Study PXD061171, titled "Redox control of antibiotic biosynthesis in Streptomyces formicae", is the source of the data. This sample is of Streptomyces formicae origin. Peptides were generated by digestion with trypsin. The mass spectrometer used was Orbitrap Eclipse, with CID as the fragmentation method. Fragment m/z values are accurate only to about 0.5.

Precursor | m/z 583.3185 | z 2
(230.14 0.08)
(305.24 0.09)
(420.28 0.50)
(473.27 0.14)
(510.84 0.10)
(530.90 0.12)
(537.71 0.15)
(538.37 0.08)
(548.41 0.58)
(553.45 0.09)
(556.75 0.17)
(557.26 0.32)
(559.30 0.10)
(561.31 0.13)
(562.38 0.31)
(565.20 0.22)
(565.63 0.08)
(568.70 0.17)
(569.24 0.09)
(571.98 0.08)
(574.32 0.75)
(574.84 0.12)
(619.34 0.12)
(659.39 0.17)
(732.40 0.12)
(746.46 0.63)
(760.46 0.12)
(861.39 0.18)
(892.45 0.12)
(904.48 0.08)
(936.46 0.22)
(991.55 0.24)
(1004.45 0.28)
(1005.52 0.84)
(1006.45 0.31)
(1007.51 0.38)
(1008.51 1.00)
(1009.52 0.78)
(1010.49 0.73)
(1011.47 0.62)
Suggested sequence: [+304.2071]-DGAALC[+57.0215]VR, probability 99%
Mods: a TMTpro tag on the N-terminus and carbamidomethylation on C6
Molecular formula: C42[13C]7H85N13[15N]2O15S
Calculated mass: 1164.6246 Da
Precursor error: -1.8 ppm
Protein match: Putative oxidoreductase (KY5_2289, A0A291Q748)
Order not shown by the fragments: G2-A3
Fragment ions: y7 at 746.46 | b1 at 420.28 | b3 at 548.41 | b4 at 619.34 | b5 at 732.40 | b6 at 892.45 | b7 at 991.55 | p-H2O++ at 574.32